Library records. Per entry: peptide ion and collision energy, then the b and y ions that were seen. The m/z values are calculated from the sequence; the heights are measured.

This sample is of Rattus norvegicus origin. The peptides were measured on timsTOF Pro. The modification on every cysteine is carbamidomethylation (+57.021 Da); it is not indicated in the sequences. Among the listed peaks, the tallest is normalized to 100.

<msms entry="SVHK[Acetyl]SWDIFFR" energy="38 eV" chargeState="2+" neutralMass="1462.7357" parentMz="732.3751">
<mz_array>322.187 324.167 469.256 494.272 581.304 582.340 697.367 767.383 882.410 883.446 970.478 995.495 1140.584 1142.563 1277.643</mz_array>
<intensity_array>55 58 37 60 100 81 28 39 48 47 53 6 34 26 31</intensity_array>
<label>"y2+" "b3+" "y3+" "b4+" "b5+" "y4+" "y5+" "b6+" "b7+" "y6+" "y7+" "b8+" "y8+" "b9+" "y9+"</label>
</msms>

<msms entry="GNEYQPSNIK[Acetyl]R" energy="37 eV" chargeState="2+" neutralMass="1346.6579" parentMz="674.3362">
<mz_array>301.114 345.224 458.309 464.178 572.352 592.236 659.383 689.289 756.436 884.495 1047.558</mz_array>
<intensity_array>27 21 22 24 7 24 14 22 100 32 14</intensity_array>
<label>"b3+" "y2+" "y3+" "b4+" "y4+" "b5+" "y5+" "b6+" "y6+" "y7+" "y8+"</label>
</msms>

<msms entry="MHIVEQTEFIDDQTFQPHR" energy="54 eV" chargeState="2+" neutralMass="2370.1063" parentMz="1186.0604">
<mz_array>409.231 537.289 610.302 738.360 785.405 839.408 913.464 968.451 1028.491 1115.519 1143.518</mz_array>
<intensity_array>75 33 68 100 41 47 13 11 68 62 43</intensity_array>
<label>"y3+" "y4+" "b5+" "b6+" "y6+" "b7+" "y7+" "b8+" "y8+" "b9+" "y9+"</label>
</msms>

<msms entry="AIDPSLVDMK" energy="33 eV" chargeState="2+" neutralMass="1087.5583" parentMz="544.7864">
<mz_array>393.180 492.249 605.333 692.365 789.417 904.444 942.460</mz_array>
<intensity_array>100 88 59 73 50 62 81</intensity_array>
<label>"y3+" "y4+" "y5+" "y6+" "y7+" "y8+" "b9+"</label>
</msms>

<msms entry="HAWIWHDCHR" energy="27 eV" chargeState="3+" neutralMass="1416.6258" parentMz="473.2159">
<mz_array>312.178 362.651 395.183 455.690 472.209 473.720 508.267 512.232 587.235 640.791 694.346 724.294 910.374 1023.458 1106.463</mz_array>
<intensity_array>38 100 61 75 82 75 10 90 79 73 66 97 54 12 30</intensity_array>
<label>"y2+" "y5++" "b3+" "y6++" "y3+" "b7++" "b4+" "y7++" "y4+" "y9++" "b5+" "y5+" "y6+" "y7+" "b8+"</label>
</msms>

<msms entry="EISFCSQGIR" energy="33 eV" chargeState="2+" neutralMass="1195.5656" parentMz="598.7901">
<mz_array>473.283 560.315 720.346 867.414 954.446</mz_array>
<intensity_array>82 65 97 85 100</intensity_array>
<label>"y4+" "y5+" "y6+" "y7+" "y8+"</label>
</msms>

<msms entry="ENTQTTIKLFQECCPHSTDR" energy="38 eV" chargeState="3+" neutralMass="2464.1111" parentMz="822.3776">
<mz_array>244.093 308.146 345.140 356.672 478.226 515.282 712.337 718.788 775.330 839.377 872.368 946.443 996.967 1060.996</mz_array>
<intensity_array>90 90 90 47 62 53 51 92 52 100 21 94 59 50</intensity_array>
<label>"b2+" "y5++" "b3+" "y6++" "y4+" "b9++" "y6+" "y11++" "y12++" "y13++" "y7+" "y15++" "y16++" "y17++"</label>
</msms>

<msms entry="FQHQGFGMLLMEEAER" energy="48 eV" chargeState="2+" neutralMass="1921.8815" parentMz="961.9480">
<mz_array>375.199 413.193 541.252 633.284 745.342 764.324 877.408 933.404 990.492 1178.554</mz_array>
<intensity_array>100 33 28 8 15 82 39 43 41 20</intensity_array>
<label>"y3+" "b3+" "b4+" "y5+" "b6+" "y6+" "y7+" "b8+" "y8+" "y10+"</label>
</msms>

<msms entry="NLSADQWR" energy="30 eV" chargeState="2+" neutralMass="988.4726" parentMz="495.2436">
<mz_array>315.166 361.198 489.257 604.284 675.321 762.353 875.437</mz_array>
<intensity_array>46 18 10 53 75 100 35</intensity_array>
<label>"b3+" "y2+" "y3+" "y4+" "y5+" "y6+" "y7+"</label>
</msms>

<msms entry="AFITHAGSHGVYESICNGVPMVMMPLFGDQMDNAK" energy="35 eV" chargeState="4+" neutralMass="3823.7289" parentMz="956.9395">
<mz_array>332.193 785.886 878.367 1230.069 1235.573</mz_array>
<intensity_array>58 100 51 85 24</intensity_array>
<label>"y3+" "b15++" "y8+" "b23++" "y11+"</label>
</msms>

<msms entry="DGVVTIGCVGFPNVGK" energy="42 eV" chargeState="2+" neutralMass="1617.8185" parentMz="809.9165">
<mz_array>272.124 371.193 514.298 661.367 718.388 802.376 817.457 958.466 977.487 1034.509 1147.593 1248.641</mz_array>
<intensity_array>37 81 100 56 65 83 37 40 16 65 44 58</intensity_array>
<label>"b3+" "b4+" "y5+" "y6+" "y7+" "b8+" "y8+" "b10+" "y9+" "y10+" "y11+" "y12+"</label>
</msms>

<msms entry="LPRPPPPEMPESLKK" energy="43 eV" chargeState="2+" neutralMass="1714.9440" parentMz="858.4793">
<mz_array>367.245 475.324 658.404 701.419 884.499 1015.539 1241.635 1349.713</mz_array>
<intensity_array>100 90 68 17 53 39 23 25</intensity_array>
<label>"b3+" "y4+" "b6+" "y6+" "b8+" "b9+" "b11+" "y12+"</label>
</msms>

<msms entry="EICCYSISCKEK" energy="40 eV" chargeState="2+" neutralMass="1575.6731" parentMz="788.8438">
<mz_array>403.165 404.250 564.281 651.313 764.397 813.291 851.429 1014.492 1174.523 1334.554 1430.575</mz_array>
<intensity_array>65 100 70 82 61 45 45 52 48 8 47</intensity_array>
<label>"b3+" "y3+" "y4+" "y5+" "y6+" "b6+" "y7+" "y8+" "y9+" "y10+" "b11+"</label>
</msms>

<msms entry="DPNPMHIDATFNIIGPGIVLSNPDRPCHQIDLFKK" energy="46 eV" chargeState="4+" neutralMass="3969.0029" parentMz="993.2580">
<mz_array>327.130 422.276 535.360 546.743 620.277 677.298 733.840 790.382 805.366 818.893 867.419 984.510 991.430 1034.044 1092.478 1119.097 1167.623 1188.619 1196.134 1239.546 1252.676 1466.673 1579.757</mz_array>
<intensity_array>46 33 32 51 58 100 7 48 18 45 67 40 33 49 41 13 55 49 33 22 56 27 38</intensity_array>
<label>"b3+" "y3+" "y4+" "b10++" "b11++" "b12++" "b13++" "b14++" "b7+" "b15++" "b16++" "y16++" "b9+" "y17++" "b10+" "y19++" "y20++" "y9+" "y21++" "b11+" "y22++" "b13+" "b14+"</label>
</msms>